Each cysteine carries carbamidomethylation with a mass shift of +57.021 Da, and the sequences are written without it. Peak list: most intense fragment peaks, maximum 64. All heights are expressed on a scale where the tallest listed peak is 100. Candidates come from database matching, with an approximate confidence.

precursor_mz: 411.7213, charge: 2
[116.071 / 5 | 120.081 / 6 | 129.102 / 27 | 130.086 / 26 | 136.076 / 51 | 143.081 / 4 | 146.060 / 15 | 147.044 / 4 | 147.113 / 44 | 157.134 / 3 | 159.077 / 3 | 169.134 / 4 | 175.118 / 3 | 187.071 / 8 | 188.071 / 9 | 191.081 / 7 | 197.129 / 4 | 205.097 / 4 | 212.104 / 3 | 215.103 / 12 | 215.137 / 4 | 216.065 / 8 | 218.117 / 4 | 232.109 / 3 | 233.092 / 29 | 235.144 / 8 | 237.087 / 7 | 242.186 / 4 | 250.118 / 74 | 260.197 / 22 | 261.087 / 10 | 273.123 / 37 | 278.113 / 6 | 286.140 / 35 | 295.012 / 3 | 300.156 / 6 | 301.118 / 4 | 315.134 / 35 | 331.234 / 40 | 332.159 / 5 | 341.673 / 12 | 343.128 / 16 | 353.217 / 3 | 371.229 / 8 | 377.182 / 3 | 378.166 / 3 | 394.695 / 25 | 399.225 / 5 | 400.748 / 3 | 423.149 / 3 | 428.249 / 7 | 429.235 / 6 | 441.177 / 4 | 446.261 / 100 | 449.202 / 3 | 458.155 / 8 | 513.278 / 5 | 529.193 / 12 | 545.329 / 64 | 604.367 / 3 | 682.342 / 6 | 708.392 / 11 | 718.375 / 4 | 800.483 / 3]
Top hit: NYVDALK
Probability: 99%
Mods: none
Monoisotopic mass: 821.4283 Da
Mass error: -0.3 ppm
Matched intensity: 63%
Protein match: Rho guanine nucleotide exchange factor 10 (ARHGEF10, O15013)
Protein positions: 435-441
Species: Homo sapiens
Residues the ladder does not order: none
Peak annotations: {"y1": 147.113, "y2": 260.197, "y3": 331.234, "y4": 446.261, "y5": 545.329, "y6": 708.392, "b2": 278.113, "b3": 377.182, "y1-H2O": 129.102, "y1-NH3": 130.086, "y2-H2O": 242.186, "y4-H2O": 428.249, "y4-NH3": 429.235, "b2-NH3": 261.087, "a2": 250.118, "internal-DA-CO": 159.077, "internal-DA": 187.071, "internal-VD": 215.103, "internal-VDA": 286.140, "internal-DAL": 300.156, "internal-YVD": 378.166, "internal-VDAL": 399.225, "internal-YVDA": 449.202, "imm(Y)": 136.076}

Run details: Sample origin: Homo sapiens. The sample was digested using trypsin. Fragmentation type: HCD.